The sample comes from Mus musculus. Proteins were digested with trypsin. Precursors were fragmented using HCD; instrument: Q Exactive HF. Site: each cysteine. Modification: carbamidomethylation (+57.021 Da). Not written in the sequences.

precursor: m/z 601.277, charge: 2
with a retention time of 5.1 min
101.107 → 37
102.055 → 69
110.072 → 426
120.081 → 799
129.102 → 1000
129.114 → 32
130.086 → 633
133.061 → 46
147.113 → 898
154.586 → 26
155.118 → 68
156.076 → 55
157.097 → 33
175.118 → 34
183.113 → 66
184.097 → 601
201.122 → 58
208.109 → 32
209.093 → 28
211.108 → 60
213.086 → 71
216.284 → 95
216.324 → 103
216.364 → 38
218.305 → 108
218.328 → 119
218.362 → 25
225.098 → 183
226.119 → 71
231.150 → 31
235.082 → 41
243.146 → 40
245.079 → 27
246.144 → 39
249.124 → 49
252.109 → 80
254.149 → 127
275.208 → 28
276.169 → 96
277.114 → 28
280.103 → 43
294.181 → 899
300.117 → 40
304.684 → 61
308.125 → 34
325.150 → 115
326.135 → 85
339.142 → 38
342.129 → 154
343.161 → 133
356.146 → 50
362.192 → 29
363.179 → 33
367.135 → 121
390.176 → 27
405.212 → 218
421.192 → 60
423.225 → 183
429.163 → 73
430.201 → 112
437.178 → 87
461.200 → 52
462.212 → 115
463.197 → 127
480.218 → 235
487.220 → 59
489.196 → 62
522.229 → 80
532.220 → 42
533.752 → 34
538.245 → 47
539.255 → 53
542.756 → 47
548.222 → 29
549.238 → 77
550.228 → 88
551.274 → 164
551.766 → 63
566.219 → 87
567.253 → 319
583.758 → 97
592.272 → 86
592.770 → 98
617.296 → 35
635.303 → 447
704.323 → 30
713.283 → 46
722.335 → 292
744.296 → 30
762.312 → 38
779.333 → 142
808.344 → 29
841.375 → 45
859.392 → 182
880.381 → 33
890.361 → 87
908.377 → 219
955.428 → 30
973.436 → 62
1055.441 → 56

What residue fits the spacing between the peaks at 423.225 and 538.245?
The residue matching the gap of 115.020 is aspartate (D), residue mass 115.027.

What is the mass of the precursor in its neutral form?
1200.539 Da [(m/z − 1.00728) × 2].

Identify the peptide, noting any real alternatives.
  K[Succinyl]NHSPDEFK, probability 0.99

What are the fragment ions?
ion	m/z
immonium K	101.11
immonium E	102.06
immonium H	110.07
immonium F	120.08
y1-H2O	129.10
y1-NH3	130.09
y1	147.11
a1	201.12
internal-PD	213.09
internal-HS	225.10
internal-DE	245.08
internal-NH	252.11
y2-H2O	276.17
y2	294.18
internal-SPD	300.12
b2-H2O	325.15
b2-NH3	326.14
internal-NHS	339.14
internal-PDE	342.13
b2	343.16
y3-H2O	405.21
y7-H2O++	421.19
y3	423.23
internal-SPDE	429.16
y7++	430.20
internal-HSPD	437.18
b3-H2O	462.21
b3-NH3	463.20
b3	480.22
y8++	487.22
internal-PDEF	489.20
y4	538.25
a4	539.26
b4-H2O	549.24
b4-NH3	550.23
b4	567.25
p-H2O++	592.27
p-NH3++	592.77
y5-H2O	617.30
y5	635.30
y6-H2O	704.32
y6	722.34
b6-NH3	762.31
b6	779.33
y7-H2O	841.38
y7	859.39
a7	880.38
b7-H2O	890.36
b7	908.38
y8-H2O	955.43
y8	973.44
b8	1055.44

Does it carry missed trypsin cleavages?
Zero.

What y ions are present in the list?
y1, y2, y3, y4, y5, y6, y7 and y8.

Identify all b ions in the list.
b2, b3, b4, b6, b7 and b8.